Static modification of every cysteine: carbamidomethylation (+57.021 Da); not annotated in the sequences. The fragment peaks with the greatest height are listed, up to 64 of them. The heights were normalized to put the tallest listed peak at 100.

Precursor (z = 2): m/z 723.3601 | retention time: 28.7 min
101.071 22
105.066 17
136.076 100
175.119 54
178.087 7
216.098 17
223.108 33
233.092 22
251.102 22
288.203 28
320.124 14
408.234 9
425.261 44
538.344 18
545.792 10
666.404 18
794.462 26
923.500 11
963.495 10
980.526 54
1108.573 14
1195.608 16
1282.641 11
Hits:
1. YSSQGEQQLHIR	0.99
PTMs: none
Intensity explained: 93%
Bond coverage: 10 of 11
Protein: Ycf51-like protein (Synpcc7942_1786, Q31MA3)
Position in protein: 114-125
Observed mass: 1444.706 Da
Fragment matches: 175.12 y1; 288.20 y2; 425.26 y3; 538.34 y4; 666.40 y5; 794.46 y6; 923.50 y7; 980.53 y8; 1195.61 y10; 1282.64 y11; 251.10 b2; 408.23 y3-NH3; 963.50 y8-NH3; 545.79 y9-H2O^2+; 233.09 b2-H2O; 320.12 b3-H2O; 223.11 a2; 216.10 int(SQ); 101.07 Q immonium; 136.08 Y immonium

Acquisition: Taxon: Synechococcus elongatus PCC 7942 = FACHB-805. Conditions of this sample: strain: PCC 7942; material: isolated thylakoid membranes; genotype: wild type; medium: BG11; treatment: growth light (40 µmol photons m-2 s-1); time: 14 days. Protein digestion was performed with trypsin. The measurements were made on Q Exactive.